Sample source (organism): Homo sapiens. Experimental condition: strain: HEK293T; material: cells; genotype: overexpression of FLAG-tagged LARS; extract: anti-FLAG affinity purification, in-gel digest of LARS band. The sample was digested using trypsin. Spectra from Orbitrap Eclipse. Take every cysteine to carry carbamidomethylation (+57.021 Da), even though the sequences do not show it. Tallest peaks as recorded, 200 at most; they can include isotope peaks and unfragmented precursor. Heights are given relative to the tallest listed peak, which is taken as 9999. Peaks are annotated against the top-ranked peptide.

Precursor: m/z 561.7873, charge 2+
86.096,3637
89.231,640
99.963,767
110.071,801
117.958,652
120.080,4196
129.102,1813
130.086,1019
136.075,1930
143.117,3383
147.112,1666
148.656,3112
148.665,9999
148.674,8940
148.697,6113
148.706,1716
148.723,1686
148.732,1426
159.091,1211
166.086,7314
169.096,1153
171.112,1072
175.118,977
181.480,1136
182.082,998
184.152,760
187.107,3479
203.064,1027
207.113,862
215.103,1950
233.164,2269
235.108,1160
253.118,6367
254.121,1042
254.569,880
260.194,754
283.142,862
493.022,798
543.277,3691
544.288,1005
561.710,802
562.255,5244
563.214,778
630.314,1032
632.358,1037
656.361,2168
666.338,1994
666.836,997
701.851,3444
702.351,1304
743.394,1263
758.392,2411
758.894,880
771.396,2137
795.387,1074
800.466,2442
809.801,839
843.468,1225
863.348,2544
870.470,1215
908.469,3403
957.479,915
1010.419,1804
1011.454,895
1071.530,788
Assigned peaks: L/I immonium 86.096; F immonium 120.080; y1 166.086; a2 187.107; b2 215.103; y2-H2O 235.108; y2 253.118; y2 isotope 254.121; a7 743.394; b7 771.396; y7 795.387; y8 908.469; b9 957.479
Assignment: DVLKEEGVSF, high, 99%
PTMs: none; Formula: C50H79N11O18; Precursor error: -0.4 ppm; Intensity explained: 28%; Bond coverage: 5 of 9; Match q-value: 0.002; Protein: DNA-dependent protein kinase catalytic subunit (PRKDC, P78527); Protein positions: 1210-1219; Termini: one end was not made by the enzyme; Stretches of unproven order: D1-V2, K4-G7